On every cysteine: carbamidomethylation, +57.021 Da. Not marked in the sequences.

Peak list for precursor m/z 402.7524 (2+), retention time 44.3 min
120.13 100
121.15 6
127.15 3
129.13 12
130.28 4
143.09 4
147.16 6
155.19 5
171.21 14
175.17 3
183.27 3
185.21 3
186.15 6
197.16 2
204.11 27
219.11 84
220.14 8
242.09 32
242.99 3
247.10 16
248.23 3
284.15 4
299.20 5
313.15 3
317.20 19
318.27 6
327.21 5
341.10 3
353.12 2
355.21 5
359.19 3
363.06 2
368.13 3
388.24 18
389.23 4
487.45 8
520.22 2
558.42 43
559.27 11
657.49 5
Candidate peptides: {"FVAVALGK": "99%"}
Modified residues: none
Formula: C39H65N9O9
Calculated mass: 803.4905 Da
Cleavages seen: 7 of 7
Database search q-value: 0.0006
Residues whose order the peaks leave open: none
Ions assigned:
* 147.16 = y1
* 204.11 = y2
* 317.20 = y3
* 388.24 = y4
* 487.45 = y5
* 558.42 = y6
* 657.49 = y7
* 247.10 = b2
* 129.13 = y1-18
* 299.20 = y3-18
* 219.11 = a2
* 389.23 = y4 isotope
* 559.27 = y6 isotope

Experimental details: Species: Methylorubrum extorquens PA1. The study examines how rare-earth elements such as La3+ regulate methanol dehydrogenases and other proteins in the phyllosphere bacterium Methylobacterium extorquens PA1. Proteomes of bacteria recovered from Arabidopsis thaliana leaves (in planta) were compared with those of bacteria grown on plates, and La3+-regulated proteins were identified in defined media. Sample conditions: strain: PA1; material: bacterial cells. Protein cleavage by trypsin. The spectra come from Orbitrap Fusion, and fragmentation was by HCD. Fragments were measured at unit resolution, so match them within 0.5 m/z.